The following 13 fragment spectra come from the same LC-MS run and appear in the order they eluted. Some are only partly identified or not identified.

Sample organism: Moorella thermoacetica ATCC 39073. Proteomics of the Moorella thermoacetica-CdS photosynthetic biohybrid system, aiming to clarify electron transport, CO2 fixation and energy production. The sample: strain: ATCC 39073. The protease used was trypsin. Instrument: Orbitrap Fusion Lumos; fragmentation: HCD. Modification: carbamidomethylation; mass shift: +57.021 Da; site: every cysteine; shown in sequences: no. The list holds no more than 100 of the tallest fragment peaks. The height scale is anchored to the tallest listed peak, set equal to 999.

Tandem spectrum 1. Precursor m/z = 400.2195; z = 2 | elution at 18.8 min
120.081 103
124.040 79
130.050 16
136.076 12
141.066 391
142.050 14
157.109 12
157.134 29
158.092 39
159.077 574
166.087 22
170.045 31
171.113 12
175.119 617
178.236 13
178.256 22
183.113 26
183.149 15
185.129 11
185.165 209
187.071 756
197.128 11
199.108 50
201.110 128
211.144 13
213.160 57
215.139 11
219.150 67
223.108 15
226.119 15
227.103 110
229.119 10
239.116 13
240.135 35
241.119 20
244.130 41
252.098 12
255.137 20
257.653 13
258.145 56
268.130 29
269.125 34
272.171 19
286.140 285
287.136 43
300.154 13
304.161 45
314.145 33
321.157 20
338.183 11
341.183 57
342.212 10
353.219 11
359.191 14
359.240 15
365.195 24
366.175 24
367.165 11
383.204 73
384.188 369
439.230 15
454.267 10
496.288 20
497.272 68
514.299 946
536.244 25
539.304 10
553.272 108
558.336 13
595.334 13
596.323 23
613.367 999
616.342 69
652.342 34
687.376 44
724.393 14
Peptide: GEVLPER - 65%
Peak assignments: 157.109 [y1-H2O]; 158.092 [y1-NH3]; 159.077 [a2]; 175.119 [y1]; 183.149 [int LP-CO]; 185.165 [int VL-CO]; 187.071 [b2]; 199.108 [int PE-CO]; 211.144 [int LP]; 213.160 [int VL]; 227.103 [int PE]; 229.119 [int EV]; 257.653 [y4++]; 258.145 [a3]; 268.130 [b3-H2O]; 286.140 [b3]; 287.136 [y2-NH3]; 304.161 [y2]; 383.204 [y3-H2O]; 384.188 [y3-NH3]; 496.288 [y4-H2O]; 497.272 [y4-NH3]; 514.299 [y4]; 613.367 [y5]; 724.393 [y6-H2O]

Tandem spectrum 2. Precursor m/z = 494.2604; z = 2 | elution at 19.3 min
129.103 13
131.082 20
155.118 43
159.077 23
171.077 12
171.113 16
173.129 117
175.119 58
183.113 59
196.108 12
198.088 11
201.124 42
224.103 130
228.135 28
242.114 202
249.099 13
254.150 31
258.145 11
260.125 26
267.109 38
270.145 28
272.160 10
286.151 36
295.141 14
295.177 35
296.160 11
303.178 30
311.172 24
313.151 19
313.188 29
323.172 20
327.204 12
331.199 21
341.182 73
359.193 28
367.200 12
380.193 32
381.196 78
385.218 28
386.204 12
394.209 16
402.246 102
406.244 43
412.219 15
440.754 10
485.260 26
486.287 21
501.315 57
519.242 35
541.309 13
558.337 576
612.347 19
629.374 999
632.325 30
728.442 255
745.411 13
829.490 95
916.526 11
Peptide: QNIIDEQK - 90%
Peak assignments: 129.103 [y1-H2O]; 258.145 [y2-NH3]; 260.125 [y4++]; 386.204 [y3-H2O]; 485.260 [p-H2O++]; 519.242 [y4]; 632.325 [y5]; 745.411 [y6]
Probably mixed in: ASTVAGVVQR, charge 2, m/z 494.28; its peaks: 159.077 [b2]; 175.119 [y1]; 303.178 [y2]; 359.193 [b4]; 402.246 [y3]; 501.315 [y4]; 558.337 [y5]; 629.374 [y6]; 728.442 [y7]; 829.490 [y8]; 916.526 [y9]

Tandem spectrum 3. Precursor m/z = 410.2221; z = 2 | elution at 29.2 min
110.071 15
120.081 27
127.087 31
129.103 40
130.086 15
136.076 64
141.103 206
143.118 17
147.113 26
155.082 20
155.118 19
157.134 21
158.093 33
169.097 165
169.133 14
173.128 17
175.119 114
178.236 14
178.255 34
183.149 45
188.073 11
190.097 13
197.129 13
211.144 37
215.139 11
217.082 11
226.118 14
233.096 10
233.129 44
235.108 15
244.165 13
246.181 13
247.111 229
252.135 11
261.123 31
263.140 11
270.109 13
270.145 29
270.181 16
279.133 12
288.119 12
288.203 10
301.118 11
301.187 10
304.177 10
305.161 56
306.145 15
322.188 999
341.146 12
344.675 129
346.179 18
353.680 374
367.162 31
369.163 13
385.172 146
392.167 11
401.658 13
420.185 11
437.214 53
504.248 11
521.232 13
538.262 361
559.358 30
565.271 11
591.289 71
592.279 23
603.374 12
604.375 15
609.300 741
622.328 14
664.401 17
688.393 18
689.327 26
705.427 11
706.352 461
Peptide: IPATDFR - 99%
Peak assignments: 120.081 [Imm-F]; 141.103 [int PA-CO]; 158.093 [y1-NH3]; 169.097 [int PA]; 175.119 [y1]; 183.149 [a2]; 211.144 [b2]; 217.082 [int TD]; 252.135 [int PAT-H2O]; 261.123 [y4-NH3++]; 270.109 [int ATD-H2O]; 270.145 [int PAT]; 288.119 [int ATD]; 304.177 [y2-H2O]; 305.161 [y2-NH3]; 322.188 [y2]; 344.675 [y6-H2O++]; 353.680 [y6++]; 385.172 [int PATD]; 420.185 [y3-NH3]; 437.214 [y3]; 521.232 [y4-NH3]; 538.262 [y4]; 591.289 [y5-H2O]; 592.279 [y5-NH3]; 609.300 [y5]; 689.327 [y6-NH3]; 706.352 [y6]

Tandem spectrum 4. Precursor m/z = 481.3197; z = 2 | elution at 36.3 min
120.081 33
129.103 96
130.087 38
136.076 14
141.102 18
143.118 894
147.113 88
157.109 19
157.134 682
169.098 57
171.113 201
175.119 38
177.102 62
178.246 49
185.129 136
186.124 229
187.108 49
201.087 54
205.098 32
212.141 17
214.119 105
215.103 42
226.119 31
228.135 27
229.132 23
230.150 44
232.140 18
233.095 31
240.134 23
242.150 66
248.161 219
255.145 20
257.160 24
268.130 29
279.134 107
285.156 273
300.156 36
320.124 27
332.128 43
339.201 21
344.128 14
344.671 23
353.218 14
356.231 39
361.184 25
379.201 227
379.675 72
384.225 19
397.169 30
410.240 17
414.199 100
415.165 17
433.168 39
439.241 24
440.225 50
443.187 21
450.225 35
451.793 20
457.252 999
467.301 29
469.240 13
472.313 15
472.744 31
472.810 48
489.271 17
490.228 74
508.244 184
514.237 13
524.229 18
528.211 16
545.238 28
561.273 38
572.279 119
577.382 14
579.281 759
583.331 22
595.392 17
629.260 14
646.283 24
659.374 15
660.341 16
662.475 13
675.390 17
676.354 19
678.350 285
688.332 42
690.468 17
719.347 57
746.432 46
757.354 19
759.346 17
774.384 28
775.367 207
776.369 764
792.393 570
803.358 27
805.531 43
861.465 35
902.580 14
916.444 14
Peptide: RPLPLLPR - 90%
Peak assignments: 157.109 [y1-H2O]; 175.119 [y1]; 255.145 [y2-NH3]; 472.313 [p-H2O++]; 472.810 [p-NH3++]; 577.382 [b5]; 595.392 [y5]; 662.475 [a6]; 690.468 [b6]; 805.531 [y7]
Probably mixed in: GLNVAEMTK, charge 2, m/z 481.75; its peaks: 147.113 [y1]; 171.113 [b2]; 248.161 [y2]; 285.156 [b3]; 379.201 [y3]; 384.225 [b4]; 508.244 [y4]; 579.281 [y5]; 678.350 [y6]; 792.393 [y7]

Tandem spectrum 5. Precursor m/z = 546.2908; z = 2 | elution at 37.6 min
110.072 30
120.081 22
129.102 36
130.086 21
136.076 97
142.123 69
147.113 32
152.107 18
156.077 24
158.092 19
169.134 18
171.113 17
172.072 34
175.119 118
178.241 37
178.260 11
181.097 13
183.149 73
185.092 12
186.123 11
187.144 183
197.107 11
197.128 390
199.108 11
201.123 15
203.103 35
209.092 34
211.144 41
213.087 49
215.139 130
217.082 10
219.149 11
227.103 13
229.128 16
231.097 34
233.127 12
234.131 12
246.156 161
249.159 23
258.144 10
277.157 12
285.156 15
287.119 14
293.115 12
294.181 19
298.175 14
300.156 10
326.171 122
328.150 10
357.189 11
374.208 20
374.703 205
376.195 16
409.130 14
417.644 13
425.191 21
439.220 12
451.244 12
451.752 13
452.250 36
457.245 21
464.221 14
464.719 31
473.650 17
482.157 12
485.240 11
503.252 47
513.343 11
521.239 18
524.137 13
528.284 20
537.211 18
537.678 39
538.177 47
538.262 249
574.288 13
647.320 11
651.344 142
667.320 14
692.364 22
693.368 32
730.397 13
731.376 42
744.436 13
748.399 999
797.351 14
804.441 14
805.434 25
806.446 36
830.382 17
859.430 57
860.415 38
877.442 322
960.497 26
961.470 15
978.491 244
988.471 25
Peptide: ITEPLYEAR - 99%
Peak assignments: 136.076 [Imm-Y]; 158.092 [y1-NH3]; 175.119 [y1]; 183.149 [int PL-CO]; 187.144 [a2]; 197.128 [b2-H2O]; 199.108 [int EP-CO]; 203.103 [int TE-CO]; 209.092 [int EP-H2O]; 211.144 [int PL]; 213.087 [int TE-H2O]; 215.139 [b2]; 227.103 [int EP]; 229.128 [y2-NH3]; 231.097 [int TE]; 246.156 [y2]; 249.159 [int LY-CO]; 277.157 [int LY]; 293.115 [int YE]; 328.150 [int TEP]; 357.189 [y3-H2O]; 374.208 [int PLY]; 374.703 [y6++]; 439.220 [y7++]; 503.252 [int EPLY]; 521.239 [y4-NH3]; 538.262 [y4]; 574.288 [int PLYEA]; 651.344 [y5]; 731.376 [y6-NH3]; 748.399 [y6]; 859.430 [y7-H2O]; 860.415 [y7-NH3]; 877.442 [y7]; 961.470 [y8-NH3]; 978.491 [y8]

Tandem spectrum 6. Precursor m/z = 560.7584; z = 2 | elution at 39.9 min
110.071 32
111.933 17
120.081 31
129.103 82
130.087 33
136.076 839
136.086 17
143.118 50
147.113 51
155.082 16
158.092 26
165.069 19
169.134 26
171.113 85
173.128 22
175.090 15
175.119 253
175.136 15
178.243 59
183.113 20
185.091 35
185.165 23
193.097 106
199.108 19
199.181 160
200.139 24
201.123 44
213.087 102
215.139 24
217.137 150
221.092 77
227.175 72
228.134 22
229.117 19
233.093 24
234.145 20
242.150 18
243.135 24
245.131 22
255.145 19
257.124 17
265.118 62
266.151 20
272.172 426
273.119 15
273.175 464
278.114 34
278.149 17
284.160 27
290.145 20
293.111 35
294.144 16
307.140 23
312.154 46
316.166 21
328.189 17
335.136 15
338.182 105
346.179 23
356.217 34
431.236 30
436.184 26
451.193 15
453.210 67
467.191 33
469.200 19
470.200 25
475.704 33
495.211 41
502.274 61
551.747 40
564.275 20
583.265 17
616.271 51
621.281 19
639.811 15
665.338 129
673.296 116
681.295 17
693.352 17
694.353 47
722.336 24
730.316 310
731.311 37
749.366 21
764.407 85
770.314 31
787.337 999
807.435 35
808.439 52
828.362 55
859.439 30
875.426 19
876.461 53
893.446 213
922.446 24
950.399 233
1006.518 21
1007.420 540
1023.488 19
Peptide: LGYGGGYYDR - 99%
Peak assignments: 136.076 [Imm-Y]; 143.118 [a2]; 158.092 [y1-NH3]; 171.113 [b2]; 175.119 [y1]; 193.097 [int GY-CO]; 221.092 [int GY]; 273.119 [y2-NH3]; 278.114 [int GYG]; 290.145 [y2]; 316.166 [b3-H2O]; 335.136 [int GYGG]; 436.184 [y3-NH3]; 453.210 [y3]; 467.191 [y8-NH3++]; 475.704 [y8++]; 495.211 [y9-H2O++]; 551.747 [p-H2O++]; 616.271 [y4]; 673.296 [y5]; 730.316 [y6]; 770.314 [y7-NH3]; 787.337 [y7]; 950.399 [y8]; 1007.420 [y9]

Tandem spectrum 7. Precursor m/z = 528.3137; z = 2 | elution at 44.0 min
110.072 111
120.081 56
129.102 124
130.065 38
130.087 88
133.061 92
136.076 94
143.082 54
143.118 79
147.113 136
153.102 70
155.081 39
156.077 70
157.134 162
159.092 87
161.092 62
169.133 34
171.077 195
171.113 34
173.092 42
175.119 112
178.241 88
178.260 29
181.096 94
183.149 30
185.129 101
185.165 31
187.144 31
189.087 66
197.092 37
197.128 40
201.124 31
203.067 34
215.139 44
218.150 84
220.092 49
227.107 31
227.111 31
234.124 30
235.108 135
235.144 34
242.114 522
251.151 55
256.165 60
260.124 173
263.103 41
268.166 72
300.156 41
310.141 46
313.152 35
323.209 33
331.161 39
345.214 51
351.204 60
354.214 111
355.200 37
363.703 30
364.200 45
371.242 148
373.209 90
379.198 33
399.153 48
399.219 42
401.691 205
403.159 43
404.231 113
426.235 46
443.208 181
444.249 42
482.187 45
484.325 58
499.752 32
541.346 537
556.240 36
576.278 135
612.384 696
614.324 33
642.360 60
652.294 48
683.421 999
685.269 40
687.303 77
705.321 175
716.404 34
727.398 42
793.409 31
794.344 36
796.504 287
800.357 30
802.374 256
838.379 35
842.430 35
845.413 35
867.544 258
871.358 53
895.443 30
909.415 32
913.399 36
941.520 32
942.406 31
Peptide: STALAAGLPVR - 99%
Peak assignments: 143.082 [int AA]; 143.118 [int GL-CO]; 155.081 [int TA-H2O]; 157.134 [int AL-CO]; 161.092 [a2]; 169.133 [int PV-CO]; 171.077 [b2-H2O]; 171.113 [int GL]; 173.092 [int TA]; 175.119 [y1]; 185.129 [int AL]; 189.087 [b2]; 197.128 [int PV]; 242.114 [b3-H2O]; 256.165 [int ALA]; 260.124 [b3]; 268.166 [int GLP]; 345.214 [a4]; 354.214 [y3-NH3]; 355.200 [b4-H2O]; 371.242 [y3]; 373.209 [b4]; 426.235 [b5-H2O]; 444.249 [b5]; 484.325 [y4]; 541.346 [y5]; 612.384 [y6]; 683.421 [y7]; 796.504 [y8]; 867.544 [y9]

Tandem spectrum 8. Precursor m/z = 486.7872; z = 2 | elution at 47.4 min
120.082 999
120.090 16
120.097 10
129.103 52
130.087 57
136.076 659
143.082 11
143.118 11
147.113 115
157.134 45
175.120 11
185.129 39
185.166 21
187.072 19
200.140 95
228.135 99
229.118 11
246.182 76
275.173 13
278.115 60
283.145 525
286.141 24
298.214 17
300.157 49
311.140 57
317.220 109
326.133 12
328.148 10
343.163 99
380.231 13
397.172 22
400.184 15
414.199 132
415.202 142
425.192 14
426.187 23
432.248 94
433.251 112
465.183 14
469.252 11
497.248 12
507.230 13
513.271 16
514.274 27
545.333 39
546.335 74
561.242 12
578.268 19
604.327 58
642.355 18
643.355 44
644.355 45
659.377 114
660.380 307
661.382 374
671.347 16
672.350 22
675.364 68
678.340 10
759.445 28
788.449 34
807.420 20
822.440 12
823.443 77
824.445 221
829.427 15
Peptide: ALLAGAAMVR - 90%
Peak assignments: 157.134 [a2]; 175.120 [y1]; 185.129 [b2]; 298.214 [b3]; 604.327 [y6]; 675.364 [y7]; 788.449 [y8]
Probably mixed in: FYNIDAVK, charge 2, m/z 485.25; its peaks: 147.113 [y1]; 246.182 [y2]; 311.140 [b2]; 317.220 [y3]; 432.248 [y4]; 545.333 [y5]; 659.377 [y6]; 822.440 [y7]

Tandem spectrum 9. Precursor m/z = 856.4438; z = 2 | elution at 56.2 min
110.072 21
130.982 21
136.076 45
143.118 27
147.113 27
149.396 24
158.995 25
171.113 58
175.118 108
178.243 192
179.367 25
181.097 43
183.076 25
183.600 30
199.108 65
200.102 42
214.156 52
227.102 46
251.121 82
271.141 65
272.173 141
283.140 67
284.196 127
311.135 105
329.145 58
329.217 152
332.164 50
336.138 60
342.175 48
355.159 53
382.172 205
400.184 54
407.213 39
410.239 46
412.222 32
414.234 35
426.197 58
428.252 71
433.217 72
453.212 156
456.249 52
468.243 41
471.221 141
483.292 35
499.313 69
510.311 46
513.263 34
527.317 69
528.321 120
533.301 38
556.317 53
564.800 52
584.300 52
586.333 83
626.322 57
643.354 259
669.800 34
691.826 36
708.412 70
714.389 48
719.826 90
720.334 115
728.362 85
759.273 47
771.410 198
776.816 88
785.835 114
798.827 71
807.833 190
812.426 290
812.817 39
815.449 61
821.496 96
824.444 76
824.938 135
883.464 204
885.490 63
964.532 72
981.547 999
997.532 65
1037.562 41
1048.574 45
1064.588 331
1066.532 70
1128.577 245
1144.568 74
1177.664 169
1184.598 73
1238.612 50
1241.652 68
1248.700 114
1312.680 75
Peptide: EAGAAAIM(ox)PLGAPIGSNR - 99%
Peak assignments: 175.118 [y1]; 183.076 [b2-H2O]; 200.102 [int AGA]; 271.141 [int AGAA]; 311.135 [b4-H2O]; 329.145 [b4]; 332.164 [int AIM(ox)]; 382.172 [b5-H2O]; 400.184 [b5]; 433.217 [y4]; 453.212 [b6-H2O]; 471.221 [b6]; 564.800 [y11++]; 584.300 [b7]; 626.322 [y6-NH3]; 643.354 [y6]; 714.389 [y7]; 771.410 [y8]; 824.444 [p-CH4SO++]; 964.532 [y10-NH3]; 981.547 [y10]; 1064.588 [y11-CH4SO]; 1128.577 [y11]; 1177.664 [y12-CH4SO]; 1241.652 [y12]; 1248.700 [y13-CH4SO]; 1312.680 [y13]

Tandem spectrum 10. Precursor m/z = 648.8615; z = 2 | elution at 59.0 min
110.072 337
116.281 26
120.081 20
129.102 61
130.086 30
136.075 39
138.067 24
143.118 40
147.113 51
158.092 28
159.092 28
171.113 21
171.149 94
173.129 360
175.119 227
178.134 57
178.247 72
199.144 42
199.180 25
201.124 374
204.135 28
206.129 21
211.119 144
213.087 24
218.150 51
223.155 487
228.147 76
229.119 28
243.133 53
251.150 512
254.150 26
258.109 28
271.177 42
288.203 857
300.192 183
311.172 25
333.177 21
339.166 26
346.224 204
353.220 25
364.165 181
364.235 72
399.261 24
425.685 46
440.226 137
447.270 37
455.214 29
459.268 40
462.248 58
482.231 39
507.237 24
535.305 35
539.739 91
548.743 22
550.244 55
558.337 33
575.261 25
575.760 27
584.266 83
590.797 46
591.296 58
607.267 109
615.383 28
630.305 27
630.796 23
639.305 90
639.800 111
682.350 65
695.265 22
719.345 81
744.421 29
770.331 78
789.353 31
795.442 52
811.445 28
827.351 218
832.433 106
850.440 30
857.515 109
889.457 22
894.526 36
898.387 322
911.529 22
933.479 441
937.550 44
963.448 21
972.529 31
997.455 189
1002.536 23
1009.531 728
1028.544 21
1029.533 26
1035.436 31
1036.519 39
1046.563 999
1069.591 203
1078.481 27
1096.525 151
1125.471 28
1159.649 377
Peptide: HLITLQEWTR - 90%
Peak assignments: 110.072 [Imm-H]; 158.092 [y1-NH3]; 159.092 [Imm-W]; 175.119 [y1]; 223.155 [a2]; 251.150 [b2]; 346.224 [b3-H2O]; 364.235 [b3]; 447.270 [b4-H2O]; 462.248 [y3]; 719.345 [y5]; 832.433 [y6]; 933.479 [y7]; 1029.533 [y8-NH3]; 1046.563 [y8]; 1159.649 [y9]
Probably mixed in: TVVVAGYGWCGK, charge 2, m/z 648.83; its peaks: 147.113 [y1]; 201.124 [b2]; 204.135 [y2]; 300.192 [b3]; 364.165 [y3]; 399.261 [b4]; 550.244 [y4]; 607.267 [y5]; 770.331 [y6]; 827.351 [y7]; 898.387 [y8]; 997.455 [y9]; 1096.525 [y10]

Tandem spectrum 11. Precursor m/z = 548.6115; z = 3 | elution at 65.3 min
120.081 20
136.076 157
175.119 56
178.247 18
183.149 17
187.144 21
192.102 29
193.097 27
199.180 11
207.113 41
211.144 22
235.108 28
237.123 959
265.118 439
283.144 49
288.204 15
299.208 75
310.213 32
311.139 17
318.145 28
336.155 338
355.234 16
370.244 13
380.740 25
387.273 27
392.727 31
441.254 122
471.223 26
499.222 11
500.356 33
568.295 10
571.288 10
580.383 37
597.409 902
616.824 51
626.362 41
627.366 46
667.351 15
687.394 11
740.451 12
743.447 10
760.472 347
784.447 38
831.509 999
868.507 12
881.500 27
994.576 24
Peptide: YFTPGTGHLVFNYK - 90%
Peak assignments: 120.081 [Imm-F]; 136.076 [Imm-Y]; 283.144 [a2]; 311.139 [b2]; 568.295 [y10++]; 571.288 [y4]; 616.824 [y11++]; 667.351 [y12++]
Probably mixed in: TYAYPIVLR, charge 2, m/z 548.31; its peaks: 175.119 [y1]; 265.118 [b2]; 288.204 [y2]; 336.155 [b3]; 387.273 [y3]; 499.222 [b4]; 500.356 [y4]; 597.409 [y5]; 760.472 [y6]; 831.509 [y7]; 994.576 [y8]

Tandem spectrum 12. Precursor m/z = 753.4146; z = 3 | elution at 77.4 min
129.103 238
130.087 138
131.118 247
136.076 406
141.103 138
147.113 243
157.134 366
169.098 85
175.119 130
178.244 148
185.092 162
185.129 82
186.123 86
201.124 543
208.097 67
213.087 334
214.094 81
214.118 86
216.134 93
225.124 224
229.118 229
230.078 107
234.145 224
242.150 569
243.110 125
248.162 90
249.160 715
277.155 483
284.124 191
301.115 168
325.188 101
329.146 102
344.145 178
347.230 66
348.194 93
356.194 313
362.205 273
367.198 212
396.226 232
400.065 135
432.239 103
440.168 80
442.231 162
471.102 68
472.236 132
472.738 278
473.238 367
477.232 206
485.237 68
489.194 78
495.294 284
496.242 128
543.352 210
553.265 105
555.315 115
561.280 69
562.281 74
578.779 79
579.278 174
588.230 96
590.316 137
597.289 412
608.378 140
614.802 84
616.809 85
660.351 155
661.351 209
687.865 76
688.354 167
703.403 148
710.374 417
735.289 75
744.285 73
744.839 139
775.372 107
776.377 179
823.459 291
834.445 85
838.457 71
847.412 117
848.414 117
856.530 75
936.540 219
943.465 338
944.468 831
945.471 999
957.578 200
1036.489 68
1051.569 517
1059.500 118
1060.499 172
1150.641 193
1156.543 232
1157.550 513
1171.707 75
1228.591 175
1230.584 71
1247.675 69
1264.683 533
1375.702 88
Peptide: AIDNAVQDLM(ox)TITGQKPVVTK - 90%
Peak assignments: 129.103 [y1-H2O]; 130.087 [y1-NH3]; 147.113 [y1]; 157.134 [a2]; 185.129 [b2]; 248.162 [y2]; 347.230 [y3]; 485.237 [b5]; 543.352 [y5]; 856.530 [y8]; 957.578 [y9]; 1171.707 [y11]
Probably mixed in: IQNVDLIITEGYK, charge 2, m/z 753.42; its peaks: 242.150 [b2]; 356.194 [b3]; 367.198 [y3]; 496.242 [y4]; 597.289 [y5]; 710.374 [y6]; 823.459 [y7]; 936.540 [y8]; 1051.569 [y9]; 1150.641 [y10]; 1264.683 [y11]

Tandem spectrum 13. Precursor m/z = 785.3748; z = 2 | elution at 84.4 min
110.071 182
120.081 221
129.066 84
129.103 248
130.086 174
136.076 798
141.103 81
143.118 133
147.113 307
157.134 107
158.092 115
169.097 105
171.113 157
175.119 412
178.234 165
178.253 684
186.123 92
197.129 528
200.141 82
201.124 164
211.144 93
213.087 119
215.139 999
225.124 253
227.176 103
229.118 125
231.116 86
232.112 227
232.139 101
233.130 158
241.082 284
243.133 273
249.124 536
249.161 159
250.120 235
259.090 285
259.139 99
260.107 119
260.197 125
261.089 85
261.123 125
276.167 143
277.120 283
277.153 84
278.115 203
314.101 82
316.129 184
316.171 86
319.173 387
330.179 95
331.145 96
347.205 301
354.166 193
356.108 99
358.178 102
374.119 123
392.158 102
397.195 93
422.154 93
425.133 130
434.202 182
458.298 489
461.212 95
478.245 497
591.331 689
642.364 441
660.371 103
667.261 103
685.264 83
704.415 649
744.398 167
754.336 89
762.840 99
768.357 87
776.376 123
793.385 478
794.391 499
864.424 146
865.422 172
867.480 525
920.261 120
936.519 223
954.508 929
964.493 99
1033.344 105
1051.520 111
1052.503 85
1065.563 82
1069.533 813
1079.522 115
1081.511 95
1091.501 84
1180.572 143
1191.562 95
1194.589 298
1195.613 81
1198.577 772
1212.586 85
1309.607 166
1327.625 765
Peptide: ELEEDSYLLMATR - 99%
Peak assignments: 136.076 [Imm-Y]; 158.092 [y1-NH3]; 175.119 [y1]; 215.139 [a2]; 225.124 [b2-H2O]; 227.176 [int LL]; 243.133 [b2]; 249.161 [int YL-CO]; 259.139 [y2-NH3]; 276.167 [y2]; 277.153 [int YL]; 316.171 [int LMA]; 330.179 [y3-NH3]; 347.205 [y3]; 354.166 [b3-H2O]; 356.108 [int EED-H2O]; 374.119 [int EED]; 461.212 [y4-NH3]; 478.245 [y4]; 591.331 [y5]; 685.264 [b6-H2O]; 704.415 [y6]; 776.376 [p-H2O++]; 867.480 [y7]; 954.508 [y8]; 1051.520 [y9-H2O]; 1052.503 [y9-NH3]; 1069.533 [y9]; 1180.572 [y10-H2O]; 1198.577 [y10]; 1309.607 [y11-H2O]; 1327.625 [y11]